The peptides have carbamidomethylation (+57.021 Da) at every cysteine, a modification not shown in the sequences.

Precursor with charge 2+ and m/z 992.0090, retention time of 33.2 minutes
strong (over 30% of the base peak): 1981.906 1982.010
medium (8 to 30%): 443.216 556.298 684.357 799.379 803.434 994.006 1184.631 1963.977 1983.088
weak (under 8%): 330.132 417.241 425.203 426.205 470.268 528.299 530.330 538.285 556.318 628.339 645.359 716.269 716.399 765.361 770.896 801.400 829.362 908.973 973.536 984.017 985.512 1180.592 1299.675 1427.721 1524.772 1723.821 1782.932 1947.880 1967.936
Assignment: EAELLQDPNGLSADIIER - 0.99
PTMs: none | Formula: C84H139N23O32 | Theoretical neutral mass: 1981.9956 Da | Bonds covered: 12 of 17 | From protein: Leucine-rich repeat and calponin homology domain-containing protein 1 (Lrch1, P62046) | Protein's organism: Mus musculus | Measured neutral mass: 1982.003 Da | Order taken from the database: E1-A2, P8-N9, G10-L11, I16-R18
Annotated peaks:
b3	330.132
y3	417.241
b4-H2O	425.203
b4	443.216
y4	530.330
b5-H2O	538.285
b5	556.298
y5-NH3	628.339
y5	645.359
b6	684.357
y6	716.399
y14(2+)	770.896
b7	799.379
y7	803.434
y9	973.536
b11	1180.592
y11	1184.631
y12	1299.675
y13	1427.721
y16	1782.932

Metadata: Sample from Mus musculus. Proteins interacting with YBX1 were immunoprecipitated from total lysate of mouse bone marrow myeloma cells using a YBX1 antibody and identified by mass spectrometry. The protein sample was treated with trypsin for digestion. MS2 spectra: CID, acquired on Q Exactive HF.